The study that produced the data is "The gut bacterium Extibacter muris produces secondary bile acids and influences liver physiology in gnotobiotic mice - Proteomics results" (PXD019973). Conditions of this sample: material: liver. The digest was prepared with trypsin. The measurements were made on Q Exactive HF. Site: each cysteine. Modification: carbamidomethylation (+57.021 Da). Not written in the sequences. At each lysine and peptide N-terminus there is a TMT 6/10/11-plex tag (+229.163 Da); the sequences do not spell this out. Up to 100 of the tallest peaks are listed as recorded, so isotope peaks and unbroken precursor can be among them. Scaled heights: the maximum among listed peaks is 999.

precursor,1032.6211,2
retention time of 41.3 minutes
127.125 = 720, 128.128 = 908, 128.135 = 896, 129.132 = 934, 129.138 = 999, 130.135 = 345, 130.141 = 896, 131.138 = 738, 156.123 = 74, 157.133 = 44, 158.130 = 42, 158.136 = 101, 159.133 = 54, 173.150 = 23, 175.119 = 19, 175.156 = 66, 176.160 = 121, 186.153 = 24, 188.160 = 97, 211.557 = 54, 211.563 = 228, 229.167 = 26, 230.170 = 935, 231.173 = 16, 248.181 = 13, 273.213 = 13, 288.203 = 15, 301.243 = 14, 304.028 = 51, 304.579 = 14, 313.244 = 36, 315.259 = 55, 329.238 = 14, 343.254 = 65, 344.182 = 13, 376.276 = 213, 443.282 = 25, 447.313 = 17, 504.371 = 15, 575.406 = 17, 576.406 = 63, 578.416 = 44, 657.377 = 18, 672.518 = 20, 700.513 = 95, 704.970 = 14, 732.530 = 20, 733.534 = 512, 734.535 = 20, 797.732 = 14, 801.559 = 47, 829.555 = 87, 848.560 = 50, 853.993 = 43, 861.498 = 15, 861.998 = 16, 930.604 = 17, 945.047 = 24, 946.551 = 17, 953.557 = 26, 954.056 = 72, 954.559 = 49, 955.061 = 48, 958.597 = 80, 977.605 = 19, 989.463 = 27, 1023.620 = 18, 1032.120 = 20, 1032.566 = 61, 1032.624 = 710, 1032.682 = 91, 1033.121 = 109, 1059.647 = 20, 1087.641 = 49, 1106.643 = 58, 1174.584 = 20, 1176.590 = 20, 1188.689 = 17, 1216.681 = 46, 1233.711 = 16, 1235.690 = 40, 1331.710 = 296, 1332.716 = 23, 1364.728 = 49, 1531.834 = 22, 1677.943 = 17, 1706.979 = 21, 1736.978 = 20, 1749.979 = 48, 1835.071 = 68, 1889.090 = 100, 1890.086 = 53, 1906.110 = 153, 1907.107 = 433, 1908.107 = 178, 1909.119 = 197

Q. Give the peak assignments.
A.
  376.28 y1
  733.53 y2
  848.56 y3
  977.61 y4
  1106.64 y5
  1235.69 y6
  1364.73 y7
  861.50 y8++
  343.25 b1
  700.51 b2
  829.56 b3
  958.60 b4
  1087.64 b5
  1216.68 b6
  1331.71 b7
  315.26 a1
  672.52 a2
  801.56 a3
  930.60 a4
  1059.65 a5
  1188.69 a6
  1023.62 precursor-H2O++
  1032.62 precursor++
  230.17 tag ion
  127.13 reporter
  128.13 reporter
  128.14 reporter
  129.13 reporter
  129.14 reporter
  130.14 reporter
  130.14 reporter
  131.14 reporter
  231.17 tag ion M+1
  734.54 y2 M+1
  862.00 y8++ M+1
  1033.12 precursor++ M+1
  1332.72 b7 M+1

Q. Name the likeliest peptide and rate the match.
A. LKEEEEDKK
Certainty: confident, 99%

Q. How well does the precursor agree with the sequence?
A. The calculated m/z comes out at 1032.6216, for an error of -0.4 ppm.

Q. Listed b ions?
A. b1, b2, b3, b4, b5, b6 and b7.

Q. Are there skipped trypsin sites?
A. 2 skipped, after K2 and K8.

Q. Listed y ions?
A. y1, y2, y3, y4, y5, y6, y7 and y8.